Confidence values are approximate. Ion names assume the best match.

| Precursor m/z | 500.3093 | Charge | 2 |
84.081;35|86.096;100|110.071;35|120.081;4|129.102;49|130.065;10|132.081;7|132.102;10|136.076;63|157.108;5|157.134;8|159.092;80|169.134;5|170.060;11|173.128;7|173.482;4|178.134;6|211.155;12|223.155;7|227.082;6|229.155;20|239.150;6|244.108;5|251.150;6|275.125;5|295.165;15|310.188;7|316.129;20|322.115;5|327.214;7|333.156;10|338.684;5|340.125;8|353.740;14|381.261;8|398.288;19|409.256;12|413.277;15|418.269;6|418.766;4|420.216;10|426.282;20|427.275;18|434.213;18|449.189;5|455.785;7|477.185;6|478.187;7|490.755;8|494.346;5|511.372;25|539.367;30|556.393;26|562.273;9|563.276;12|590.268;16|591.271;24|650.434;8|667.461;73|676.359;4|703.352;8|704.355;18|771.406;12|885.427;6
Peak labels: immonium L/I 86.096, immonium W 159.092, b6 667.461, immonium K-NH3 84.081, b5 539.367, a5 511.372, b4 426.282, a4 398.288, b7++ 427.275, b4-NH3 409.256, y3 333.156, b6-NH3 650.434, b3-NH3 310.188, b3 327.214, b8++ 455.785, b7-H2O++ 418.269, b2-NH3 239.150, b7-NH3++ 418.766
Best match: RVAVIKWGA
Confidence in the match: firm
Modified residues: none | Molecular formula: C47H78N14O10 | Calculated monoisotopic mass: 998.6025 Da | Bonds covered: 6 of 8 | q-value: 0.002 | Source protein: Leptin receptor gene-related protein (LEPROT, O15243) | Measured neutral mass: 998.604 Da

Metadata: Derived from Homo sapiens. Sample details: run type: fraction series; strain: SK-N-MC expressing HLA-A*02:01; material: cells; health: Ewing sarcoma; treatment: interferon gamma; dose: 100 IU/mL; time: 24 h; extract: HLA class I peptides (bb7.2 immunoprecipitation); fraction: 10. Protease: none. Instrument: Orbitrap Fusion (fragmentation by HCD).